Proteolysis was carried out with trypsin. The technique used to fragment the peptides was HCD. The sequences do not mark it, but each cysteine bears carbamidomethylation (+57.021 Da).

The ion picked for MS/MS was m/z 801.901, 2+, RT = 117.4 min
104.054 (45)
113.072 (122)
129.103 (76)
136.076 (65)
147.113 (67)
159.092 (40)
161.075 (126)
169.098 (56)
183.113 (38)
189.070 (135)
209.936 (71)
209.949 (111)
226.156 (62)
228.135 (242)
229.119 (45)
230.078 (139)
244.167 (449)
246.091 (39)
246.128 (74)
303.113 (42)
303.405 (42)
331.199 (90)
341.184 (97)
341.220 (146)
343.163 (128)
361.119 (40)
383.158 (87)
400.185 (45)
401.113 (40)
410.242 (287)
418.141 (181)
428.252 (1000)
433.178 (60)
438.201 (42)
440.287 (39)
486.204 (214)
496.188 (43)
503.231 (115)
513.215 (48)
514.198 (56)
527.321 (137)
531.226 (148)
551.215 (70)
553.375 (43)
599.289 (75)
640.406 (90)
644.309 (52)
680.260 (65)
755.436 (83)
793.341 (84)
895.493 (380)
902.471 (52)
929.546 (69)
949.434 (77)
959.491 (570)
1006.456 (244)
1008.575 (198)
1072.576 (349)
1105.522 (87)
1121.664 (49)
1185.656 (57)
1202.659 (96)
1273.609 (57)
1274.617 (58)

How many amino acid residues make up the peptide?
Its length is 15 residues.

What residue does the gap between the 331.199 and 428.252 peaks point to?
Difference 97.053, in line with proline (P) (residue mass 97.053).

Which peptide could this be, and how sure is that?
1. GMNDLLGM(+15.99)DLVPSPK [confident, 99%]

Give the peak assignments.
imm(M) (104.05), y1-H2O+ (129.10), y1+ (147.11), a2+ (161.08), b2+ (189.07), y2-H2O+ (226.16), int(DL) (229.12), int(ND) (230.08), y2+ (244.17), int(MN) (246.09), b3+ (303.11), y3+ (331.20), int(NDL) (343.16), int(MND) (361.12), b4-NH3+ (401.11), y4-H2O+ (410.24), b4+ (418.14), y4+ (428.25), int(LGM(+15.99)D) (433.18), a5+ (503.23), b5-H2O+ (513.22), b5-NH3+ (514.20), y5+ (527.32), b5+ (531.23), y6+ (640.41), b6+ (644.31), y7+ (755.44), y9-CH4SO+ (895.49), y8+ (902.47), y9+ (959.49), y10-CH4SO+ (1008.58), y10+ (1072.58), y11-CH4SO+ (1121.66), y11+ (1185.66)